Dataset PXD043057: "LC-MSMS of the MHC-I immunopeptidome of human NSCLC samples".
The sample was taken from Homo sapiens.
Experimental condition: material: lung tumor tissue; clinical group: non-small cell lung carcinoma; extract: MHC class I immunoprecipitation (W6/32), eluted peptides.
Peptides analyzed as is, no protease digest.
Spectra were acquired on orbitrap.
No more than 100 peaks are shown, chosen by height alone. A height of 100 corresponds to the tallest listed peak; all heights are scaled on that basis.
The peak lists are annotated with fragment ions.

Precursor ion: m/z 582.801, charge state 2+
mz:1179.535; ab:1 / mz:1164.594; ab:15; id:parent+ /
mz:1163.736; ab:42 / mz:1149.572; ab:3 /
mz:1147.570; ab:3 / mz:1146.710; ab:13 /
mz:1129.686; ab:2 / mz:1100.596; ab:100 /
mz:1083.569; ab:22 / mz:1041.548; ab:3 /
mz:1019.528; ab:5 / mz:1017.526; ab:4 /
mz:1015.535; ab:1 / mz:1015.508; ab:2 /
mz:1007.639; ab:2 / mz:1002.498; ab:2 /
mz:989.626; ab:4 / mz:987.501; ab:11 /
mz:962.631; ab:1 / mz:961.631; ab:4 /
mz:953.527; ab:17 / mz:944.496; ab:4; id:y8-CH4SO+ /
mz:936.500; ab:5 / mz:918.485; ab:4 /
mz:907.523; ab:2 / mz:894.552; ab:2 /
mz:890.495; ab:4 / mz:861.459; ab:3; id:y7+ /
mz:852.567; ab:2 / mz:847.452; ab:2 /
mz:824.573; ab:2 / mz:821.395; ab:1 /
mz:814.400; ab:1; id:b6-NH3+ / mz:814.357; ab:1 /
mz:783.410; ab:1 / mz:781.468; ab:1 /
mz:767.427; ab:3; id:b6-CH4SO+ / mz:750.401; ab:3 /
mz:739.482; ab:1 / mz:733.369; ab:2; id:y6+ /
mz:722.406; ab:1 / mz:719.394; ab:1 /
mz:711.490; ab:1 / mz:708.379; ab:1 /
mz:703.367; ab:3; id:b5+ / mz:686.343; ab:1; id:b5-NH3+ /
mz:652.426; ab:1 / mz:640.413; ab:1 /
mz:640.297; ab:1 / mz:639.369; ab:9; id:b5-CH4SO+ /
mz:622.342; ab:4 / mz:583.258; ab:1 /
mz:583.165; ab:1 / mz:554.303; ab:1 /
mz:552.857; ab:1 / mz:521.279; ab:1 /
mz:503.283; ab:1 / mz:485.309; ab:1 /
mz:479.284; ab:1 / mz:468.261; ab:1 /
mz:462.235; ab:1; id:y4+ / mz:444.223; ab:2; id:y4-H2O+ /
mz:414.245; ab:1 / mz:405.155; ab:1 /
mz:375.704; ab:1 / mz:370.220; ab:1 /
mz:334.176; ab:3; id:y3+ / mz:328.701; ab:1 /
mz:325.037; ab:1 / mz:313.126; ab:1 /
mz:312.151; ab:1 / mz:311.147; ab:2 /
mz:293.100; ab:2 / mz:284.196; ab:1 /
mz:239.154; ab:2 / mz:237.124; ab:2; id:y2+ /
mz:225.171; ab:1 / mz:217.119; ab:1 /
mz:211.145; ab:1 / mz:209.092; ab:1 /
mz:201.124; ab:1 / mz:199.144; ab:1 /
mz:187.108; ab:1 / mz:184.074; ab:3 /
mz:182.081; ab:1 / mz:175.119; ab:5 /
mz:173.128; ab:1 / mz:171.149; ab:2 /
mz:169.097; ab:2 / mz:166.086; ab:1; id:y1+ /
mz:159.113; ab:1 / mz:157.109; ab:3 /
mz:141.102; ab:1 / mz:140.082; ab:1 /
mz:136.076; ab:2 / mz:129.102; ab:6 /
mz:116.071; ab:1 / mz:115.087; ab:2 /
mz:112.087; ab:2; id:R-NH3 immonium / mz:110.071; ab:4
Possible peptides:
- RM[+15.9949]KRDQPAF, 0.90
Monoisotopic mass: 1163.5870 Da
Share of listed intensity explained: 13%
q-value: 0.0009
Source protein: 5'-3' exoribonuclease 2 (XRN2, Q9H0D6)
Residues: 424-432
Species: Homo sapiens
Measured neutral mass: 1163.587 Da
Stretches of unproven order: R1-M2, R4-D5
Looks chimeric with: RIIEKVIHR, 2+, precursor 582.37. Ions: 175.12 y1+, 640.41 b5+, 652.43 y5+, 739.48 b6+, 781.47 y6+, 852.57 b7+, 894.55 y7+, 989.63 b8+, 1007.64 y8+